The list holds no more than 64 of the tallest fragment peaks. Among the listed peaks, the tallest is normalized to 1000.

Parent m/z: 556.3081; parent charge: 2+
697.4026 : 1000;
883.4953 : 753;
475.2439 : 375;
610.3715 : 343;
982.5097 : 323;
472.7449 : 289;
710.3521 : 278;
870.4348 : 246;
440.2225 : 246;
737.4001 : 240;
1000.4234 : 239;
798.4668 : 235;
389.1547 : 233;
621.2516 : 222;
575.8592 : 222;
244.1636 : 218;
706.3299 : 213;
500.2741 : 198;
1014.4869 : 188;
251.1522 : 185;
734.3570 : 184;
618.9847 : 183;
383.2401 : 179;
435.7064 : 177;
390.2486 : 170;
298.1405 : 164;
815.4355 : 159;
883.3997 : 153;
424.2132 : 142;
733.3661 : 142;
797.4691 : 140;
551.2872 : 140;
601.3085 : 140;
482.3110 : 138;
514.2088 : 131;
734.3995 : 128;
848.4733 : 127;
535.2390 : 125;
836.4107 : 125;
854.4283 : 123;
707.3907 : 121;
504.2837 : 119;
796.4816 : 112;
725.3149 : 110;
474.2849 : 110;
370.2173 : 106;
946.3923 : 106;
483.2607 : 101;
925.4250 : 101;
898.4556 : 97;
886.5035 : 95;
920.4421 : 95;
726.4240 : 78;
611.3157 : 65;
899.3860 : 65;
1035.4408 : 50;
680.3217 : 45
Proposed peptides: {"DLSVSQVVHK": "very strong"}
Modifications: none
Calculated mass: 1110.6033 Da
Explained intensity: 26%
Bonds covered: 7 of 9
Source protein: Serine protease inhibitor A3M (Serpina3m, Q03734)
Precursor neutral mass: 1110.602 Da
Residues whose order the peaks leave open: D1-L2, V8-H9
Interpreted peaks:
mz,ion
298.14,b3-H2O
383.24,y3
482.31,y4
483.26,b9^2
610.37,y5
697.40,y6
796.48,y7
883.50,y8

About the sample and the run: The sample is from Mus musculus. Sample details: material: sperm from caudal epididymis; time: 8 weeks old; multiplexed genotypes: Tmem232 knockout and wild type. Proteolysis: trypsin. These spectra were measured on timsTOF Pro. Fragment m/z values are singly charged equivalents where a charge could be assigned, and as recorded otherwise.